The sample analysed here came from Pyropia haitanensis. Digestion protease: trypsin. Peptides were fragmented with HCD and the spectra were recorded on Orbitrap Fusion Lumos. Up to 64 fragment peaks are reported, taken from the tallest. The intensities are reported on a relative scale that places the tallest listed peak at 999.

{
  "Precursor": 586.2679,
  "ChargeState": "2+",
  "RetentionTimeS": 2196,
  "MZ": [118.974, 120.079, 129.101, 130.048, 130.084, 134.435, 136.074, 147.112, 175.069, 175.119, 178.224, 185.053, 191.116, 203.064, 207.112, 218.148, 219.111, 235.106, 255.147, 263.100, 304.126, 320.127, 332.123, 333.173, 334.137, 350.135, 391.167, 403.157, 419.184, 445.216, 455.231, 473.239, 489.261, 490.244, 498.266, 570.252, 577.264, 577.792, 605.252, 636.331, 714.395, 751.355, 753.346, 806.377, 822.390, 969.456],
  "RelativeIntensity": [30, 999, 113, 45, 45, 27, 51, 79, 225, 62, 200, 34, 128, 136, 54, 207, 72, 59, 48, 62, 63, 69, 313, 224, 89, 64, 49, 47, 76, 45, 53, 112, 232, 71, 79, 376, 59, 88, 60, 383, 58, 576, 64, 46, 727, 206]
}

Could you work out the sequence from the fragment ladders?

The precursor, m/z 586.2679 with charge state 2+, has neutral mass 1170.521 Da.

Stepping through the y ions from the C-terminus, beginning from water plus a proton (19.018):
y1 147.112: +128.094 = K
y2 218.148: +71.036 = A
y3 333.173: +115.025 = D
y ion 489.261: +156.088 = a gap that fits R, or G + V (order open)
y ion 636.331: +147.070 = F
y ion 751.355: +115.024 = D
y ion 822.390: +71.035 = A
y ion 969.456: +147.066 = F
The last y ion falls 202.07 short of MH+, which corresponds to a gap that fits A + M, or C + V, or D + S (order open)

The b-ion series, read from the N-terminus, with a start of 1.007 (one proton):
b2 203.064: +202.057 = a gap that fits D + S (order open)
b3 350.135: +147.071 = F

Result: <gap 202.057>FADF<gap 156.088>DAK, incomplete where a mass is shown.

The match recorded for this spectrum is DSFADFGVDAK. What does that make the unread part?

202.057 = DS (calculated 202.059)
156.088 = GV (calculated 156.090)
Peptide mass: 1170.519 Da (calculated).

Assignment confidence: very high, 99%
Matched peaks:
- 120.079: F immonium
- 822.390: y(8)
- 751.355: y(7)
- 636.331: y(6)
- 332.123: b(3)-H2O
- 489.261: y(5)
- 175.069: a(2)
- 333.173: y(3)
- 218.148: y(2)
- 969.456: y(9)
- 203.064: b(2)
- 191.116: internal-FA-CO
- 129.101: y(1)-H2O
- 334.137: internal-FAD
- 147.112: y(1)
- 219.111: internal-FA
- 350.135: b(3)
- 263.100: internal-DF
- 235.106: internal-SF
- 207.112: internal-SF-CO
- 403.157: b(4)-H2O
- 130.084: y(1)-NH3
- 185.053: b(2)-H2O